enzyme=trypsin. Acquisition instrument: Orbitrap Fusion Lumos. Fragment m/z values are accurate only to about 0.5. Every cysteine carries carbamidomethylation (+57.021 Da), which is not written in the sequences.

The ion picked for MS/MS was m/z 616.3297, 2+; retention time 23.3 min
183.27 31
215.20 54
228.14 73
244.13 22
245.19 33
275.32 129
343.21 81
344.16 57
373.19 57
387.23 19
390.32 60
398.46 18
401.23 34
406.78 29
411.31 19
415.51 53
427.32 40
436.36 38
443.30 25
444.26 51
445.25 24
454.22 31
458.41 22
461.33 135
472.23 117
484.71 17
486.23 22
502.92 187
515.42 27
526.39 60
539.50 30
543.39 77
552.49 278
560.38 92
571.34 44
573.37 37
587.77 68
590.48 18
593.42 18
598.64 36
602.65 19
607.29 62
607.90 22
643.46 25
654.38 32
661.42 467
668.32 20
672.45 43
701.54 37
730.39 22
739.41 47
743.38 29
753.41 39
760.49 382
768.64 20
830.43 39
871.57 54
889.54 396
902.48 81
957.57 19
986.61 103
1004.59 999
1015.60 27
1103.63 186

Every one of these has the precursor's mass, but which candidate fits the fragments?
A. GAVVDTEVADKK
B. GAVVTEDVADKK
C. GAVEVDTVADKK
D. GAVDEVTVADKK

D, namely GAVDEVTVADKK. Matching b and y ions: 13 for A, 13 for B, 15 for C and 20 for D.

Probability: 0.99
Assigned peaks: 228.14 [b_3], 275.32 [y_2], 343.21 [b_4], 373.19 [y_3-NH3], 390.32 [y_3], 443.30 [y_4-H2O], 454.22 [b_5-H2O], 461.33 [y_4], 472.23 [b_5], 502.92 [y_9 2+], 552.49 [y_10 2+], 560.38 [y_5], 571.34 [b_6], 643.46 [y_6-H2O], 654.38 [b_7-H2O], 661.42 [y_6], 672.45 [b_7], 753.41 [b_8-H2O], 760.49 [y_7], 871.57 [y_8-H2O], 889.54 [y_8], 957.57 [b_10], 986.61 [y_9-H2O], 1004.59 [y_9], 1103.63 [y_10]